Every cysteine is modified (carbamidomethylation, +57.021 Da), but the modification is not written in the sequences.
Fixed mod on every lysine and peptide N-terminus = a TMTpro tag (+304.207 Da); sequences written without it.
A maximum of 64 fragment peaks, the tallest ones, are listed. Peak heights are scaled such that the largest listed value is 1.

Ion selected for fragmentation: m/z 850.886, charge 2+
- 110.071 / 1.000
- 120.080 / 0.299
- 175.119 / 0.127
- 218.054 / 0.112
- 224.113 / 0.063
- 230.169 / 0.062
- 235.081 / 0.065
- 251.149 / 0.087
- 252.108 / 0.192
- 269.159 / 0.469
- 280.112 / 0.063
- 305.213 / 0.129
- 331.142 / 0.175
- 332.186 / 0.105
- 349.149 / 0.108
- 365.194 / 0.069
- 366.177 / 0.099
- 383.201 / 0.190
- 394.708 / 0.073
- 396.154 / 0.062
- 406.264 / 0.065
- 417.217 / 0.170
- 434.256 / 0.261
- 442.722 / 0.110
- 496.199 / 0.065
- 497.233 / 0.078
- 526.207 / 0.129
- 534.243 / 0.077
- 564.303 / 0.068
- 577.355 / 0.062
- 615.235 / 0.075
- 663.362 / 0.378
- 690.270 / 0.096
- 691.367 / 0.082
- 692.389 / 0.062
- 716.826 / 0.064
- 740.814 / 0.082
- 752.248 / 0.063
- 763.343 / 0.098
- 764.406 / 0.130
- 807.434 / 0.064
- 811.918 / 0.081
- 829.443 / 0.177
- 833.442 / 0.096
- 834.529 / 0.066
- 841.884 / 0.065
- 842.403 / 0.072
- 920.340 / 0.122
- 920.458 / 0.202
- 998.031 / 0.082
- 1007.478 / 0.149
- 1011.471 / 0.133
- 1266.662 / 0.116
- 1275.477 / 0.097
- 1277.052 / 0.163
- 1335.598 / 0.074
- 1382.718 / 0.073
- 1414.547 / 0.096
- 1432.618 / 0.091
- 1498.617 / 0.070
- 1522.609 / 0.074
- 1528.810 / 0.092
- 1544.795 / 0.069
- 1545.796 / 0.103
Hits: {"ETQTSCFCNHL": "confident, 99%"}
Modifications: only the fixed ones
Elemental formula: C64[13C]7H110N18[15N]2O24S2
Theoretical neutral mass: 1699.7619 Da
Share of listed intensity explained: 50%
Bond coverage: 6 of 10
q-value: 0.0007
Peptide ends: one end was not made by the enzyme
Stretches of unproven order: T2-Q3, S5-C6, F7-C8, H10-L11
Explained peaks: {"Imm-H": 110.071, "Imm-F": 120.080, "internal NH-CO": 224.113, "y2-H2O": 251.149, "internal NH": 252.108, "y2": 269.159, "cleaved tag": 305.213, "y3-H2O": 365.194, "y3-NH3": 366.177, "y3": 383.201, "a1": 406.264, "b1": 434.256, "y4-NH3": 526.207, "b3": 663.362, "b4": 764.406, "b5-H2O": 833.442, "precursor-H2O(2+)": 841.884, "y7-NH3": 920.340, "b6": 1011.471, "b9": 1432.618}

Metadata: In terms of species, the sample is from Homo sapiens. Conditions of this sample: run type: fraction series; material: spinal cord tissue; extract: high-pH reversed-phase peptide fraction; fraction: 49. enzyme=trypsin. Acquired on Orbitrap Astral with HCD.